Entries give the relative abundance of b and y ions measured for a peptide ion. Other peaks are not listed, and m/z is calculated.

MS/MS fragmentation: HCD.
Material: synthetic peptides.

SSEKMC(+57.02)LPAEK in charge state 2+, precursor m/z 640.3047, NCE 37
mz = 147.113, intensity = 263, ion = y1
mz = 175.071, intensity = 110, ion = b2
mz = 276.155, intensity = 209, ion = y2
mz = 304.114, intensity = 29, ion = b3
mz = 347.193, intensity = 148, ion = y3
mz = 359.184, intensity = 10, ion = y6 2+
mz = 362.144, intensity = 20, ion = b6 2+
mz = 418.686, intensity = 14, ion = b7 2+
mz = 432.209, intensity = 45, ion = b4
mz = 444.245, intensity = 1000, ion = y4
mz = 467.212, intensity = 12, ion = b8 2+
mz = 488.751, intensity = 92, ion = y8 2+
mz = 553.273, intensity = 21, ion = y9 2+
mz = 557.329, intensity = 134, ion = y5
mz = 563.249, intensity = 107, ion = b5
mz = 596.789, intensity = 22, ion = y10 2+
mz = 717.360, intensity = 200, ion = y6
mz = 723.280, intensity = 129, ion = b6
mz = 836.364, intensity = 164, ion = b7
mz = 848.400, intensity = 325, ion = y7
mz = 933.417, intensity = 6, ion = b8
mz = 976.495, intensity = 111, ion = y8
mz = 1004.454, intensity = 20, ion = b9
mz = 1105.538, intensity = 42, ion = y9
mz = 1133.497, intensity = 12, ion = b10

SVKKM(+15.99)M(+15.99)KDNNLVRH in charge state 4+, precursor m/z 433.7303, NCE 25
mz = 156.077, intensity = 81, ion = y1
mz = 187.108, intensity = 57, ion = b2
mz = 206.127, intensity = 19, ion = y3 2+
mz = 262.669, intensity = 39, ion = y4 2+
mz = 312.178, intensity = 102, ion = y2
mz = 319.690, intensity = 9, ion = y5 2+
mz = 376.712, intensity = 18, ion = y6 2+
mz = 403.530, intensity = 26, ion = b10 3+
mz = 411.246, intensity = 552, ion = y3
mz = 430.541, intensity = 20, ion = y10 3+
mz = 433.235, intensity = 183, ion = b7 2+
mz = 434.225, intensity = 1000, ion = y7 2+
mz = 441.225, intensity = 71, ion = b11 3+
mz = 473.239, intensity = 35, ion = y11 3+
mz = 474.248, intensity = 6, ion = b12 3+
mz = 490.749, intensity = 13, ion = b8 2+
mz = 498.273, intensity = 13, ion = y8 2+
mz = 515.938, intensity = 413, ion = y12 3+
mz = 524.330, intensity = 58, ion = y4
mz = 526.281, intensity = 97, ion = b13 3+
mz = 547.770, intensity = 33, ion = b9 2+
mz = 548.961, intensity = 29, ion = y13 3+
mz = 604.792, intensity = 149, ion = b10 2+
mz = 638.373, intensity = 8, ion = y5
mz = 645.308, intensity = 9, ion = y10 2+
mz = 661.334, intensity = 28, ion = b11 2+
mz = 709.356, intensity = 5, ion = y11 2+

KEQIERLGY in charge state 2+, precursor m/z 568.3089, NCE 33
mz = 182.081, intensity = 107, ion = y1
mz = 239.103, intensity = 92, ion = y2
mz = 258.145, intensity = 119, ion = b2
mz = 352.187, intensity = 22, ion = y3
mz = 375.711, intensity = 7, ion = y6 2+
mz = 386.203, intensity = 82, ion = b3
mz = 392.719, intensity = 107, ion = b6 2+
mz = 439.740, intensity = 12, ion = y7 2+
mz = 449.261, intensity = 48, ion = b7 2+
mz = 477.772, intensity = 74, ion = b8 2+
mz = 499.287, intensity = 43, ion = b4
mz = 504.261, intensity = 5, ion = y8 2+
mz = 508.288, intensity = 204, ion = y4
mz = 628.330, intensity = 27, ion = b5
mz = 637.330, intensity = 381, ion = y5
mz = 750.414, intensity = 496, ion = y6
mz = 784.431, intensity = 25, ion = b6
mz = 878.473, intensity = 933, ion = y7
mz = 897.515, intensity = 8, ion = b7
mz = 954.537, intensity = 18, ion = b8
mz = 1007.516, intensity = 1000, ion = y8

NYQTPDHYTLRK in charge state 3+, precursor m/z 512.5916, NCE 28
mz = 147.113, intensity = 28, ion = y1
mz = 278.114, intensity = 219, ion = b2
mz = 340.708, intensity = 20, ion = y5 2+
mz = 406.172, intensity = 101, ion = b3
mz = 409.238, intensity = 223, ion = y6 2+
mz = 416.298, intensity = 23, ion = y3
mz = 466.751, intensity = 65, ion = y7 2+
mz = 515.277, intensity = 748, ion = y8 2+
mz = 517.346, intensity = 106, ion = y4
mz = 565.801, intensity = 1000, ion = y9 2+
mz = 629.831, intensity = 926, ion = y10 2+
mz = 680.409, intensity = 101, ion = y5
mz = 711.362, intensity = 302, ion = y11 2+
mz = 817.468, intensity = 111, ion = y6
mz = 1029.548, intensity = 169, ion = y8

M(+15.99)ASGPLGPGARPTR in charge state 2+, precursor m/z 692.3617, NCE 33
mz = 175.119, intensity = 1000, ion = y1
mz = 219.080, intensity = 673, ion = b2
mz = 306.112, intensity = 170, ion = b3
mz = 373.219, intensity = 807, ion = y3
mz = 377.720, intensity = 173, ion = y7 2+
mz = 406.230, intensity = 220, ion = y8 2+
mz = 511.299, intensity = 537, ion = y10 2+
mz = 539.809, intensity = 422, ion = y11 2+
mz = 583.325, intensity = 712, ion = y12 2+
mz = 618.844, intensity = 617, ion = y13 2+
mz = 754.432, intensity = 277, ion = y7
mz = 811.453, intensity = 327, ion = y8
mz = 1011.504, intensity = 192, ion = b11
mz = 1078.612, intensity = 159, ion = y11
mz = 1165.644, intensity = 147, ion = y12

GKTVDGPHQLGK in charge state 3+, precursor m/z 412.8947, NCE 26
mz = 147.113, intensity = 82, ion = y1
mz = 186.124, intensity = 414, ion = b2
mz = 204.134, intensity = 96, ion = y2
mz = 287.171, intensity = 40, ion = b3
mz = 291.672, intensity = 36, ion = y5 2+
mz = 317.218, intensity = 48, ion = y3
mz = 340.198, intensity = 41, ion = y6 2+
mz = 368.709, intensity = 533, ion = y7 2+
mz = 396.704, intensity = 27, ion = b8 2+
mz = 426.222, intensity = 265, ion = y8 2+
mz = 445.277, intensity = 50, ion = y4
mz = 460.733, intensity = 93, ion = b9 2+
mz = 475.756, intensity = 245, ion = y9 2+
mz = 501.267, intensity = 117, ion = b5
mz = 517.275, intensity = 203, ion = b10 2+
mz = 526.280, intensity = 1000, ion = y10 2+
mz = 545.786, intensity = 99, ion = b11 2+
mz = 582.336, intensity = 48, ion = y5
mz = 679.389, intensity = 39, ion = y6
mz = 736.410, intensity = 116, ion = y7
mz = 851.437, intensity = 314, ion = y8

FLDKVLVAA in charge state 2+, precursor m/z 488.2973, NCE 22
mz = 161.092, intensity = 689, ion = y2
mz = 260.160, intensity = 66, ion = y3
mz = 261.160, intensity = 266, ion = b2
mz = 358.721, intensity = 24, ion = b6 2+
mz = 373.245, intensity = 25, ion = y4
mz = 376.187, intensity = 33, ion = b3
mz = 408.255, intensity = 161, ion = b7 2+
mz = 414.763, intensity = 8, ion = y8 2+
mz = 443.773, intensity = 305, ion = b8 2+
mz = 472.313, intensity = 14, ion = y5
mz = 504.282, intensity = 21, ion = b4
mz = 600.408, intensity = 34, ion = y6
mz = 603.350, intensity = 70, ion = b5
mz = 715.435, intensity = 723, ion = y7
mz = 716.434, intensity = 500, ion = b6
mz = 815.503, intensity = 1000, ion = b7
mz = 828.519, intensity = 102, ion = y8
mz = 886.540, intensity = 221, ion = b8

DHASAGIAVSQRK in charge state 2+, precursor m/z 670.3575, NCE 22
mz = 147.113, intensity = 35, ion = y1
mz = 253.093, intensity = 140, ion = b2
mz = 324.130, intensity = 106, ion = b3
mz = 482.199, intensity = 57, ion = b5
mz = 544.315, intensity = 51, ion = y11 2+
mz = 612.844, intensity = 1000, ion = y12 2+
mz = 652.305, intensity = 201, ion = b7
mz = 688.410, intensity = 168, ion = y6
mz = 858.516, intensity = 137, ion = y8
mz = 929.553, intensity = 42, ion = y9
mz = 1016.585, intensity = 69, ion = y10
mz = 1087.622, intensity = 126, ion = y11

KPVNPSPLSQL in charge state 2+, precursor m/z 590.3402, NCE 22
mz = 132.102, intensity = 64, ion = y1
mz = 226.155, intensity = 23, ion = b2
mz = 260.160, intensity = 362, ion = y2
mz = 325.223, intensity = 136, ion = b3
mz = 347.193, intensity = 339, ion = y3
mz = 360.706, intensity = 121, ion = b7 2+
mz = 417.248, intensity = 138, ion = b8 2+
mz = 439.266, intensity = 155, ion = b4
mz = 460.277, intensity = 148, ion = y4
mz = 460.764, intensity = 281, ion = b9 2+
mz = 524.793, intensity = 1000, ion = b10 2+
mz = 536.319, intensity = 16, ion = b5
mz = 557.329, intensity = 200, ion = y5
mz = 623.351, intensity = 319, ion = b6
mz = 720.404, intensity = 24, ion = b7
mz = 741.414, intensity = 120, ion = y7
mz = 833.488, intensity = 927, ion = b8
mz = 855.457, intensity = 97, ion = y8
mz = 920.520, intensity = 584, ion = b9
mz = 954.525, intensity = 11, ion = y9
mz = 1048.579, intensity = 151, ion = b10

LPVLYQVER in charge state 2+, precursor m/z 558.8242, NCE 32
mz = 175.119, intensity = 97, ion = y1
mz = 211.144, intensity = 310, ion = b2
mz = 304.162, intensity = 33, ion = y2
mz = 310.213, intensity = 333, ion = b3
mz = 347.680, intensity = 9, ion = y5 2+
mz = 403.230, intensity = 61, ion = y3
mz = 404.222, intensity = 19, ion = y6 2+
mz = 423.297, intensity = 60, ion = b4
mz = 453.756, intensity = 10, ion = y7 2+
mz = 502.282, intensity = 756, ion = y8 2+
mz = 531.289, intensity = 191, ion = y4
mz = 586.360, intensity = 9, ion = b5
mz = 694.352, intensity = 702, ion = y5
mz = 714.419, intensity = 9, ion = b6
mz = 807.436, intensity = 1000, ion = y6
mz = 813.487, intensity = 3, ion = b7
mz = 906.504, intensity = 570, ion = y7
mz = 942.529, intensity = 2, ion = b8
mz = 1003.557, intensity = 209, ion = y8

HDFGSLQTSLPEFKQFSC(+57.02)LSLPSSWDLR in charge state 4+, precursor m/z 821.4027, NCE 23
mz = 175.119, intensity = 15, ion = y1
mz = 253.093, intensity = 10, ion = b2
mz = 288.203, intensity = 84, ion = y2
mz = 329.153, intensity = 17, ion = b6 2+
mz = 393.182, intensity = 39, ion = b7 2+
mz = 403.230, intensity = 10, ion = y3
mz = 430.717, intensity = 268, ion = y7 2+
mz = 443.706, intensity = 36, ion = b8 2+
mz = 487.222, intensity = 25, ion = b9 2+
mz = 487.259, intensity = 29, ion = y8 2+
mz = 543.764, intensity = 47, ion = b10 2+
mz = 544.215, intensity = 20, ion = b5
mz = 589.309, intensity = 24, ion = y4
mz = 621.641, intensity = 9, ion = b16 3+
mz = 650.651, intensity = 11, ion = b17 3+
mz = 657.299, intensity = 40, ion = b6
mz = 676.341, intensity = 28, ion = y5
mz = 733.030, intensity = 8, ion = y18 3+
mz = 763.373, intensity = 51, ion = y6
mz = 770.700, intensity = 27, ion = b20 3+
mz = 785.358, intensity = 36, ion = b7
mz = 799.735, intensity = 8, ion = y20 3+
mz = 808.395, intensity = 6, ion = b21 3+
mz = 858.423, intensity = 39, ion = b15 2+
mz = 860.426, intensity = 1000, ion = y7
mz = 886.405, intensity = 28, ion = b8
mz = 913.799, intensity = 7, ion = y23 3+
mz = 931.957, intensity = 30, ion = b16 2+
mz = 973.510, intensity = 34, ion = y8
mz = 975.473, intensity = 37, ion = b17 2+
mz = 985.993, intensity = 14, ion = y16 2+
mz = 1050.515, intensity = 10, ion = y17 2+
mz = 1055.489, intensity = 45, ion = b18 2+
mz = 1060.542, intensity = 98, ion = y9
mz = 1086.521, intensity = 172, ion = b10
mz = 1099.041, intensity = 277, ion = y18 2+
mz = 1112.031, intensity = 11, ion = b19 2+
mz = 1155.547, intensity = 56, ion = b20 2+
mz = 1173.626, intensity = 19, ion = y10
mz = 1199.099, intensity = 19, ion = y20 2+
mz = 1212.089, intensity = 51, ion = b21 2+
mz = 1249.623, intensity = 14, ion = y21 2+
mz = 1312.617, intensity = 7, ion = b12

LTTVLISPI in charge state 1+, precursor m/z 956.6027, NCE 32
mz = 215.139, intensity = 135, ion = b2
mz = 229.155, intensity = 633, ion = y2
mz = 316.187, intensity = 519, ion = y3
mz = 415.255, intensity = 1000, ion = b4
mz = 429.271, intensity = 71, ion = y4
mz = 528.339, intensity = 471, ion = b5
mz = 542.355, intensity = 25, ion = y5
mz = 641.423, intensity = 84, ion = y6
mz = 728.455, intensity = 44, ion = b7

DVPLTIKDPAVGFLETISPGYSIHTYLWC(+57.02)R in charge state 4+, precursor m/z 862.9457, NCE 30
mz = 175.119, intensity = 56, ion = y1
mz = 215.103, intensity = 80, ion = b2
mz = 312.155, intensity = 73, ion = b3
mz = 335.150, intensity = 44, ion = y2
mz = 425.239, intensity = 17, ion = b4
mz = 490.277, intensity = 26, ion = b9 2+
mz = 518.245, intensity = 76, ion = y7 2+
mz = 518.250, intensity = 76, ion = y12 3+
mz = 521.229, intensity = 104, ion = y3
mz = 525.795, intensity = 37, ion = b10 2+
mz = 526.287, intensity = 97, ion = b5
mz = 575.329, intensity = 23, ion = b11 2+
mz = 603.840, intensity = 106, ion = b12 2+
mz = 634.313, intensity = 66, ion = y4
mz = 639.371, intensity = 31, ion = b6
mz = 677.374, intensity = 145, ion = b13 2+
mz = 699.835, intensity = 44, ion = y10 2+
mz = 728.346, intensity = 95, ion = y11 2+
mz = 733.916, intensity = 131, ion = b14 2+
mz = 748.370, intensity = 27, ion = y18 3+
mz = 776.872, intensity = 976, ion = y12 2+
mz = 797.376, intensity = 119, ion = y5
mz = 820.388, intensity = 1000, ion = y13 2+
mz = 848.961, intensity = 31, ion = b16 2+
mz = 876.930, intensity = 271, ion = y14 2+
mz = 882.493, intensity = 67, ion = b8
mz = 898.424, intensity = 135, ion = y6
mz = 927.454, intensity = 376, ion = y15 2+
mz = 991.975, intensity = 371, ion = y16 2+
mz = 1035.483, intensity = 206, ion = y7
mz = 1046.542, intensity = 47, ion = y27 3+
mz = 1048.517, intensity = 125, ion = y17 2+
mz = 1050.583, intensity = 112, ion = b10
mz = 1122.051, intensity = 29, ion = y18 2+
mz = 1148.567, intensity = 72, ion = y8
mz = 1149.651, intensity = 116, ion = b11
mz = 1206.673, intensity = 125, ion = b12
mz = 1235.599, intensity = 80, ion = y9
mz = 1235.615, intensity = 80, ion = y21 2+
mz = 1353.741, intensity = 82, ion = b13
mz = 1552.737, intensity = 96, ion = y12
mz = 1639.769, intensity = 37, ion = y13

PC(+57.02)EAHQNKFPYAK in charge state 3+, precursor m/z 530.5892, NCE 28
mz = 147.113, intensity = 211, ion = y1
mz = 218.150, intensity = 147, ion = y2
mz = 258.091, intensity = 180, ion = b2
mz = 298.118, intensity = 38, ion = b5 2+
mz = 362.148, intensity = 158, ion = b6 2+
mz = 381.213, intensity = 34, ion = y3
mz = 387.133, intensity = 97, ion = b3
mz = 419.169, intensity = 119, ion = b7 2+
mz = 434.240, intensity = 42, ion = y7 2+
mz = 458.170, intensity = 62, ion = b4
mz = 478.266, intensity = 280, ion = y4
mz = 483.217, intensity = 157, ion = b8 2+
mz = 498.269, intensity = 83, ion = y8 2+
mz = 556.751, intensity = 211, ion = b9 2+
mz = 566.799, intensity = 86, ion = y9 2+
mz = 595.229, intensity = 187, ion = b5
mz = 602.317, intensity = 162, ion = y10 2+
mz = 605.277, intensity = 46, ion = b10 2+
mz = 625.334, intensity = 201, ion = y5
mz = 666.838, intensity = 446, ion = y11 2+
mz = 686.809, intensity = 121, ion = b11 2+
mz = 722.327, intensity = 234, ion = b12 2+
mz = 746.854, intensity = 1000, ion = y12 2+
mz = 753.429, intensity = 100, ion = y6
mz = 837.331, intensity = 33, ion = b7
mz = 867.472, intensity = 152, ion = y7
mz = 965.426, intensity = 22, ion = b8
mz = 995.531, intensity = 48, ion = y8
mz = 1112.494, intensity = 24, ion = b9